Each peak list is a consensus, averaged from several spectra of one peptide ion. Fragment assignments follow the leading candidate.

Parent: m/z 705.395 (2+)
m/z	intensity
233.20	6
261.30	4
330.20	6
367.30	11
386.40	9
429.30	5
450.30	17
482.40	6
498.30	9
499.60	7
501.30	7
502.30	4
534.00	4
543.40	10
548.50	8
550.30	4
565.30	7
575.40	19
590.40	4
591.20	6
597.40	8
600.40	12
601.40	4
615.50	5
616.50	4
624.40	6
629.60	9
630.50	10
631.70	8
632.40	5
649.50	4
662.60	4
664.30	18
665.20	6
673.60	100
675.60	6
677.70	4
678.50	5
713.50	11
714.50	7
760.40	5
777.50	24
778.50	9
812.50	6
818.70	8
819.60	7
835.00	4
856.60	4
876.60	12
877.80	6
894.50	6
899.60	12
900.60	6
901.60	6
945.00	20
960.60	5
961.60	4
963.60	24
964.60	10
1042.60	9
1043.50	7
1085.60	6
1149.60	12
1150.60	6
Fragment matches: 450.30 is y3+ +RM[Oxidation]K, 565.30 is y4+ +D, 664.30 is y5+ +V, 777.50 is y6+ +L, 876.60 is y7+ +V, 963.60 is y8+ +S, 482.40 is y8++, 1149.60 is y10+ +SV, 575.40 is y10++, 261.30 is b2+ +FI, 960.60 is b9+, 760.40 is y6-NH3+, 330.20 is b3-H2O+, 429.30 is b4-H2O+, 615.50 is b6-H2O+, 233.20 is a2+, 665.20 is y5+ iso1, 778.50 is y6+ iso1, 961.60 is b9+ iso1, 964.60 is y8+ iso1, 1150.60 is y10+ iso1
Assignment: FISVSVLVDRM[Oxidation]K - very strong
Formula: C63H108N16O18S; Calculated mass: 1408.7748 Da; Residues whose order the peaks leave open: F1-I2, S3-V4, R10-K12

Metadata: Derived from Schizosaccharomyces pombe. How were the ions fragmented? By CID. Low-resolution MS/MS; allow 0.5 m/z on fragment masses.